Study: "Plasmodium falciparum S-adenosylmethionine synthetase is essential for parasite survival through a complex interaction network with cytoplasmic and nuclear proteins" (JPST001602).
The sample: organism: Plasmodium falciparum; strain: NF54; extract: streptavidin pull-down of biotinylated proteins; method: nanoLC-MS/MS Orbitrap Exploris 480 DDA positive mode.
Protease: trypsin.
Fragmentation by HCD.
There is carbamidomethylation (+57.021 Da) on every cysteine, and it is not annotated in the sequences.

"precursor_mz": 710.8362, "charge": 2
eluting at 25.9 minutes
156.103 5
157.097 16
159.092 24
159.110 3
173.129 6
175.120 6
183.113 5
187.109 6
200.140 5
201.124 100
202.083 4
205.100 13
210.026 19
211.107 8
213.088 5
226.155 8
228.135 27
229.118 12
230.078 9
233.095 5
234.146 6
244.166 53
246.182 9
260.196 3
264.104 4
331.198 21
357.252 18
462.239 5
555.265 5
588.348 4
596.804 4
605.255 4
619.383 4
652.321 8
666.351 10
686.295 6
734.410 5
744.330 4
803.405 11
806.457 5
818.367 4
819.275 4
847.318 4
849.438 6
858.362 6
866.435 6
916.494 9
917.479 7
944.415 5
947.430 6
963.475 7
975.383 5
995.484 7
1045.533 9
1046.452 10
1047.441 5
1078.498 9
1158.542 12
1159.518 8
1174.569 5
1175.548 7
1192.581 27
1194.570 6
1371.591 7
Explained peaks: a2 at 201.124 | b2-18 at 211.107 | y2-18 at 226.155 | b2 at 229.118 | y2 at 244.166 | y3 at 357.252 | y5 at 619.383 | y6 at 734.410 | y7 at 849.438 | y8 at 963.475 | y9 at 1078.498
Peptide candidates:
- DINDNDDYVLPK | very strong
PTMs: none | Molecular formula: C61H93N15O24 | Calculated monoisotopic mass: 1419.6518 Da | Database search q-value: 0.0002 | Neutral mass: 1419.658 Da
Further peaks fit a co-eluting peptide: VQFELHYQEVK (2+), giving b2 at 228.135 | y2 at 246.182 | y5 at 666.351 | y6 at 803.405 | y7 at 916.494 | y8 at 1045.533